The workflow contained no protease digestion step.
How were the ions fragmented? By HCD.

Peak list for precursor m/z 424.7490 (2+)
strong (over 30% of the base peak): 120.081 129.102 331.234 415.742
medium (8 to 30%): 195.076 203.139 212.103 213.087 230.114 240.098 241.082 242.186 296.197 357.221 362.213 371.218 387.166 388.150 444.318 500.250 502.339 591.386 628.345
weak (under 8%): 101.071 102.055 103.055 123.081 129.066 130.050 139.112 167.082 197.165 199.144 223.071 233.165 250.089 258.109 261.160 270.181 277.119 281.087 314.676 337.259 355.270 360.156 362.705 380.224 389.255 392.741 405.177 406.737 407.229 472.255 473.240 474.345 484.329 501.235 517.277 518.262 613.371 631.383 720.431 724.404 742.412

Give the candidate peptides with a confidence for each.
QEFLKLA
Confidence: strong

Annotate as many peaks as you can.
120.081 Imm-F; 331.234 y_3; 415.742 parent-H2O++; 371.218 b_6-H2O++; 203.139 y_2; 242.186 internal LK; 628.345 b_5-H2O; 387.166 b_3-H2O; 500.250 b_4-H2O; 240.098 b_2-H2O; 502.339 internal FLKL; 241.082 b_2-NH3; 444.318 y_4; 296.197 y_5++; 388.150 b_3-NH3; 230.114 a_2; 591.386 y_5; 101.071 a_1; 258.109 b_2; 233.165 internal FL-CO; 389.255 internal FLK; 405.177 b_3; 355.270 internal LKL; 742.412 b_6-NH3; 501.235 b_4-NH3; 261.160 internal FL; 380.224 b_6++; 102.055 Imm-E; 314.676 b_5-H2O++; 277.119 internal EF; 518.262 b_4; 720.431 y_6